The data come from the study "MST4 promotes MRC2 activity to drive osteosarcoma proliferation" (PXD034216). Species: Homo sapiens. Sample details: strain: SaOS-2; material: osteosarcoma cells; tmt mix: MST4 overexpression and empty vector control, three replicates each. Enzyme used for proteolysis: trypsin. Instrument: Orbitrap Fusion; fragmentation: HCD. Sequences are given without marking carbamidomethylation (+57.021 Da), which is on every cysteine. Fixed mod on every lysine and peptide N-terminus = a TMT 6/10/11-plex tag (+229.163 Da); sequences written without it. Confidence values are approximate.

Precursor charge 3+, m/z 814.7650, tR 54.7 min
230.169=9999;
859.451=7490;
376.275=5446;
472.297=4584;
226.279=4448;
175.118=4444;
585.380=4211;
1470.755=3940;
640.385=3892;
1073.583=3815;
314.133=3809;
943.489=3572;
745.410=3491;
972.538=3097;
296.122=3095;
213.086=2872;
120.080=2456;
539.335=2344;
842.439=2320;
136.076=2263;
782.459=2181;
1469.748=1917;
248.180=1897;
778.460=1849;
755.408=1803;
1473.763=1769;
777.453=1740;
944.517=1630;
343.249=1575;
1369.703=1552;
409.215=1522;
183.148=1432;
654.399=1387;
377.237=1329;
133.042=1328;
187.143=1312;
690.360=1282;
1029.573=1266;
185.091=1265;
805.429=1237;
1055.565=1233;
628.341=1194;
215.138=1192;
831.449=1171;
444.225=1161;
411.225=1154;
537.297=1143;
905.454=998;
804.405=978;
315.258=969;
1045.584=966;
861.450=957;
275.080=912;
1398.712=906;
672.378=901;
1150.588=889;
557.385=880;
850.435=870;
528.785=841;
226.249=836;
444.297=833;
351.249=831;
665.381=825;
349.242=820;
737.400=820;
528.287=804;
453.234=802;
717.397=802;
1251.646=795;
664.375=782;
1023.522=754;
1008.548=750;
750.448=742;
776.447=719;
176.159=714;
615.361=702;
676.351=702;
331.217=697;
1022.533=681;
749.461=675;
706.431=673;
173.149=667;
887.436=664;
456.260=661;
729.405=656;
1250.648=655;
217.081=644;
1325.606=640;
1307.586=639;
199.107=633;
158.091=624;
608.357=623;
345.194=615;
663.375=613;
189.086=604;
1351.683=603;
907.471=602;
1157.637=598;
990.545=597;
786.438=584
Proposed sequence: LEICNLTPDTLTSDTYK
Estimated probability: 99%
PTMs: only the fixed ones; Formula: C101[13C]8H178N22[15N]2O36S; Monoisotopic mass: 2441.2765 Da; Explained intensity: 51%; Backbone bonds with an ion: 15 of 16; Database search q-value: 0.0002; Measured neutral mass: 2441.273 Da
Interpreted peaks: imm C(cam) (133.042), imm Y (136.076), whole tag (230.169), internal TPD-H2O (296.122), internal TPD (314.133), a1 (315.258), b1 (343.249), y1 (376.275), a2 (444.297), b2 (472.297), y7^2 (528.785), y2 (539.335), a3 (557.385), b3 (585.380), y3 (640.385), y10-H2O^2 (676.351), y4-H2O (737.400), b4 (745.410), y4 (755.408), y5 (842.439), b5 (859.451), y6 (943.489), b6 (972.538), a7 (1045.584), b7-H2O (1055.565), b7 (1073.583), y8 (1157.637), y10-H2O (1351.683), y10 (1369.703), y11 (1470.755)